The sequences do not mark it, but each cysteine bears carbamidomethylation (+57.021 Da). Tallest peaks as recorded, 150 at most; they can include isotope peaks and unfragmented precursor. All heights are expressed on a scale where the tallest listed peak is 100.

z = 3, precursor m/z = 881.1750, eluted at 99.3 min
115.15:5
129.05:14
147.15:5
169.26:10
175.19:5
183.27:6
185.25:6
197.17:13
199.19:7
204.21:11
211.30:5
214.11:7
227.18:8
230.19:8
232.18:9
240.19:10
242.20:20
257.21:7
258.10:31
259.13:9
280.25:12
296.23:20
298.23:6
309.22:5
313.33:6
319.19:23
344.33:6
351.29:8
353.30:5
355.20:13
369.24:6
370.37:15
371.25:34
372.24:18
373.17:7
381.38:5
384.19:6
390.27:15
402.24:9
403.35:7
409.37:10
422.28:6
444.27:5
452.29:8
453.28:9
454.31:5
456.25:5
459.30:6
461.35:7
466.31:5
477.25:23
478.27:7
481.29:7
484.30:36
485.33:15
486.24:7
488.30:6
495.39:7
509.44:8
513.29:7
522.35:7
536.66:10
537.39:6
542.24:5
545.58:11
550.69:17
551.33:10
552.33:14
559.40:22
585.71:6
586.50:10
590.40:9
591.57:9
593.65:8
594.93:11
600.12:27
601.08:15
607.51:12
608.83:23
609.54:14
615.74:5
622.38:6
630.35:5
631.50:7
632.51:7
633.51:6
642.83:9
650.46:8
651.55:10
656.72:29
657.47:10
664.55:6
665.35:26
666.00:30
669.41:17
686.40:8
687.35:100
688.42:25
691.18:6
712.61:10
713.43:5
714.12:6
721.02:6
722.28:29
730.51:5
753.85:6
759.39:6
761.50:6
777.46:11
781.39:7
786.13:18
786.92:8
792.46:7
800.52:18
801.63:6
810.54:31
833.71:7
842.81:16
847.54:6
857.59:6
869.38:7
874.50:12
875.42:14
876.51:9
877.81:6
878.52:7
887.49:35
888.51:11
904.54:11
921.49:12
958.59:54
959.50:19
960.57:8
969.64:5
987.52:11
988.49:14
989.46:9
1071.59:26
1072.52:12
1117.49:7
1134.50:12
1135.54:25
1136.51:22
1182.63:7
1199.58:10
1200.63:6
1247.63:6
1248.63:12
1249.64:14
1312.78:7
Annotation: 147.15 y1 +K; 204.21 y2 +G; 319.19 y3 +N[+0.9840]; 390.27 y4 +A; 477.25 y5 +S; 590.40 y6 +L; 687.35 y7 +P; 800.52 y8 +L; 887.49 y9 +S; 958.59 y10 +A; 1071.59 y11 +L; 1312.78 y13 +LQ; 257.21 b2 +QK; 370.37 b3 +L; 921.49 b8; 559.40 b10^2+ +PV; 665.35 b12^2+ +VL; 786.13 b14^2+ +LQ; 842.81 b15^2+ +L; 669.41 y7-18; 240.19 b2-17; 129.05 b2^2+ or y1-18; 1199.58 y12 or b11-17; 875.42 p-18^3+; 478.27 y5 M+1; 688.42 y7 M+1; 801.63 y8 M+1; 888.51 y9 M+1; 959.50 y10 M+1; 1072.52 y11 M+1
Leading candidate: QKLPAHM[+15.9949]VPVVLLQLASLPLSAN[+0.9840]GK, fairly confident
Modified residues: oxidation on M7 and deamidation on N23
Formula: C120H205N31O33S
Calculated monoisotopic mass: 2640.5037 Da
Error: -0.2 ppm
Intensity explained: 33%
Cleavages seen: 16 of 24
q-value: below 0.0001
Residues the ladder does not order: Q1-K2, P4-V8, P9-V10, V11-L12, L13-Q14

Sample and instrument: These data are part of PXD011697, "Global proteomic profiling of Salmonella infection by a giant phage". Sample details: organism: Salmonella enterica serovar Typhimurium; material: cells; medium: M9CA medium with glucose. Digestion enzyme: trypsin. Spectra from Orbitrap Fusion Lumos. The fragment scans are low resolution (about ±0.5 m/z).